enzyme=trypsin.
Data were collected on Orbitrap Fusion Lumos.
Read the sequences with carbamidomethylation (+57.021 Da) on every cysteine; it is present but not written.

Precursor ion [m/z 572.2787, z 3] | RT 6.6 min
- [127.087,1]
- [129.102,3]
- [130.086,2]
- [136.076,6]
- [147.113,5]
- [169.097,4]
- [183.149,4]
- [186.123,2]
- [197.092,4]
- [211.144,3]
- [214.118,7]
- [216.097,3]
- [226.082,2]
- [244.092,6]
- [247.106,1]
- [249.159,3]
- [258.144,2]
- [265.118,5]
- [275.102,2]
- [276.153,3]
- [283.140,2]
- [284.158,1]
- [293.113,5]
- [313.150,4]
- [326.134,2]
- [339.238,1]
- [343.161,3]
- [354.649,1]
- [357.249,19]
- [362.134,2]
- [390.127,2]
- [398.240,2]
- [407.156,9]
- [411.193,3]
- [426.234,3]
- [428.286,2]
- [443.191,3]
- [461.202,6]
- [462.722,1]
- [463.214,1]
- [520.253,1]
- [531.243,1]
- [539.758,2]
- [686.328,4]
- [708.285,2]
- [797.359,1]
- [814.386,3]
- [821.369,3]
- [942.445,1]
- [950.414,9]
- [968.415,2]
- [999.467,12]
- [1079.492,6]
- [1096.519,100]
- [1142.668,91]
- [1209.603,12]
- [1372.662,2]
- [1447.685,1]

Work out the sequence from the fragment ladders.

A precursor at m/z 572.2787 with charge 3+ means a neutral mass of 1713.814 Da.

y series read C-terminus first; origin at water plus a proton (19.018):
y1 147.113: +128.095 = K
y2 276.153: +129.040 = E
y? 686.328: +410.175 = a stretch of undetermined residues
y? 814.386: +128.058 = Q
y? 942.445: +128.059 = Q
y? 999.467: +57.022 = G
y? 1096.519: +97.052 = P
y? 1209.603: +113.084 = L/I
y? 1372.662: +163.059 = Y
End of the y ladder to MH+: 342.16 = a stretch of undetermined residues

b ions, from the N-terminus, starting at a proton (1.007):
b2 214.118: +213.111 = a gap that could be G + R, or N + V
b3 343.161: +129.043 = E

What the steps support is (213.111 Da)EYLPGQQ(410.175 Da)EK; they leave the rest open. Read L as L or I.

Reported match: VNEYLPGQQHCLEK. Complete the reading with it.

213.111: VN, 213.111 by calculation
410.175: HC(+57.02)L, 410.174 by calculation
Whole peptide: calculated 1713.814 Da, measured 1713.814.

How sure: high
Ion assignments: 129.102: y1-H2O, 130.086: y1-NH3, 136.076: Y immonium, 147.113: y1, 183.149: internal LP-CO, 186.123: a2, 197.092: b2-NH3, 211.144: internal LP, 214.118: b2, 216.097: internal NE-CO, 226.082: internal NE-H2O, 244.092: internal NE, 258.144: y2-H2O, 265.118: internal EY-CO, 275.102: internal EY-H2O, 276.153: y2, 283.140: internal PGQ, 293.113: internal EY, 326.134: b3-NH3, 343.161: b3, 407.156: internal NEY, 462.722: y7-H2O++, 463.214: y7-NH3++, 539.758: y9-H2O++, 686.328: y5, 708.285: internal PGQQHC, 797.359: y6-NH3, 814.386: y6, 942.445: y7, 999.467: y8, 1079.492: y9-NH3, 1096.519: y9, 1209.603: y10, 1372.662: y11